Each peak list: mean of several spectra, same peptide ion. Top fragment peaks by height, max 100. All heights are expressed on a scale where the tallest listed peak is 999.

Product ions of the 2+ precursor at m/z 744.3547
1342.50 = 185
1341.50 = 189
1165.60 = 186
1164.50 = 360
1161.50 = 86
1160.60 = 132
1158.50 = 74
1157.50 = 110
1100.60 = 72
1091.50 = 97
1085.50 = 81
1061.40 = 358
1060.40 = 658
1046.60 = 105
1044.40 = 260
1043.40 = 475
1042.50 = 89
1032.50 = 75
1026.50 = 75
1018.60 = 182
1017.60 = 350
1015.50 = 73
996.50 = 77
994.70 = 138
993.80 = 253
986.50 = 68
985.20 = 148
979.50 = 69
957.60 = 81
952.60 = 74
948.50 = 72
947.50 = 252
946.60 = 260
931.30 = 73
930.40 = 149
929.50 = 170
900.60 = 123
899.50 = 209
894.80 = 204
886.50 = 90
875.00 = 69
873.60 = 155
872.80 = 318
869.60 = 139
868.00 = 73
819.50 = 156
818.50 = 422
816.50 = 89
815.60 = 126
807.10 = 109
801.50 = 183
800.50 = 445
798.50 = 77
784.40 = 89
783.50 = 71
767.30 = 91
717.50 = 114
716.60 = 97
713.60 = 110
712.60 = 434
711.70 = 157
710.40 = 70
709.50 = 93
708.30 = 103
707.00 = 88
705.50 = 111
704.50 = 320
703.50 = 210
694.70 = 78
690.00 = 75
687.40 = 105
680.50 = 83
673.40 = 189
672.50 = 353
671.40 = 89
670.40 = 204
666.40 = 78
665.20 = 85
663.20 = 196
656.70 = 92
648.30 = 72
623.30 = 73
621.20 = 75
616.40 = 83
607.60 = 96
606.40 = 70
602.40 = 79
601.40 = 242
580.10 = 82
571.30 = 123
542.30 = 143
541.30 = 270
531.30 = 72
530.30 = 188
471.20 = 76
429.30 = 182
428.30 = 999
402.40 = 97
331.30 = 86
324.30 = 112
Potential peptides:
* YC[+57.0215]M[+15.9949]AQNYLPAIK (confidence 99%)
Mods: carbamidomethylation on C2 and oxidation on M3
Formula: C66H102N16O19S2
From protein: Glutathione synthetase (gshB, P04425)
Explained peaks: 331.30: y3, 428.30: y4, 429.30: y4+i, 471.20: b3, 541.30: y5, 670.40: b5, 671.40: b5+i, 687.40: y6-NH3, 704.50: y6, 705.50: y6+i, 767.30: b6-NH3, 784.40: b6, 818.50: y7, 819.50: y7+i, 929.50: y8-NH3, 946.60: y8, 1017.60: y9, 1018.60: y9+i, 1032.50: a8, 1042.50: b8-H2O, 1043.40: b8-NH3, 1044.40: b8-NH3+i, 1060.40: b8, 1061.40: b8+i, 1157.50: b9, 1158.50: b9+i, 1164.50: y10, 1165.60: y10+i

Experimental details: The sample was sourced from Escherichia coli. Precursors were fragmented using CID. MS2 resolution: low (0.5 m/z tolerance).